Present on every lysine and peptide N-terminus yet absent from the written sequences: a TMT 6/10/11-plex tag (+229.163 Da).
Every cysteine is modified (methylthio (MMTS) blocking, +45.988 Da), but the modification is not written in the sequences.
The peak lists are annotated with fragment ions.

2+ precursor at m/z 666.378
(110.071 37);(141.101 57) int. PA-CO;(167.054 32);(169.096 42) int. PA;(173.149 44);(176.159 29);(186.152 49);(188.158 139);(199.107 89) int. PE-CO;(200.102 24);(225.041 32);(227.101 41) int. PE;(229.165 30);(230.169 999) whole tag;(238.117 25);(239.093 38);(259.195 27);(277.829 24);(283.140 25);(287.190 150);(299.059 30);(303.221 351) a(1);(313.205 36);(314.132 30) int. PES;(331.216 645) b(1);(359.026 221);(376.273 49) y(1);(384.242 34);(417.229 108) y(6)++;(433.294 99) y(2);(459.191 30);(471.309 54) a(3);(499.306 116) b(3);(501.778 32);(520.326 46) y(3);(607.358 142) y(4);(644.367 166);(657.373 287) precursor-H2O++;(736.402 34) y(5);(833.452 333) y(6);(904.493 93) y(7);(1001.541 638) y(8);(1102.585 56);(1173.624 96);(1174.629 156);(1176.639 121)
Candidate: TPAPESSGK - high, 99%
PTMs: only the fixed ones
Calculated monoisotopic mass: 1330.7498 Da
Protein: MKI67 FHA domain-interacting nucleolar phosphoprotein (Nifk, Q5RJM0)
Organism: Rattus norvegicus

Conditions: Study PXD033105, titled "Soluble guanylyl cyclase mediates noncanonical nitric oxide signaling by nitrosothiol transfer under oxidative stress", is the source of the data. Species in the dataset: Mus musculus and Rattus norvegicus. Enzyme used for proteolysis: trypsin. The experiment used Q Exactive HF as its mass spectrometer.